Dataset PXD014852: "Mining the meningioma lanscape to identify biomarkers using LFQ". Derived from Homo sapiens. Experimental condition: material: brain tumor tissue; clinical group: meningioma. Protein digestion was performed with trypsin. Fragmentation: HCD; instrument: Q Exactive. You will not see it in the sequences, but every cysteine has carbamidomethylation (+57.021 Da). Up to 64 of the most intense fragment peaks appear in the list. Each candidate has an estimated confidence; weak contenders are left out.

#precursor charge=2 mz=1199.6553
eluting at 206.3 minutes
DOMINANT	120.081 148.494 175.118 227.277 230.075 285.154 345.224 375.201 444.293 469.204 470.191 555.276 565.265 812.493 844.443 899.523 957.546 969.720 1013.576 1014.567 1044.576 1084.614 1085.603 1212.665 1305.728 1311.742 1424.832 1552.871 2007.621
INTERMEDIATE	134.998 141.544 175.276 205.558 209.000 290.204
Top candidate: SIDNGIFVQLVQANSPASLVGLR - 99%
Modifications: none
Formula: C106H176N30O33
Error: -2.3 ppm
Intensity explained: 67%
Backbone bonds with an ion: 11 of 22
Protein: Syntenin-1 (SDCBP, O00560)
Protein positions: 131-153
Taxon: Homo sapiens
Explained peaks:
175.118 y1
345.224 y3
444.293 y4
812.493 y8
899.523 y9
1013.576 y10
1084.614 y11
1212.665 y12
1311.742 y13
1424.832 y14
1552.871 y15
469.204 b5-H2O
470.191 b5-NH3
230.075 int DN
285.154 int NGI
375.201 int FVQ
120.081 immonium F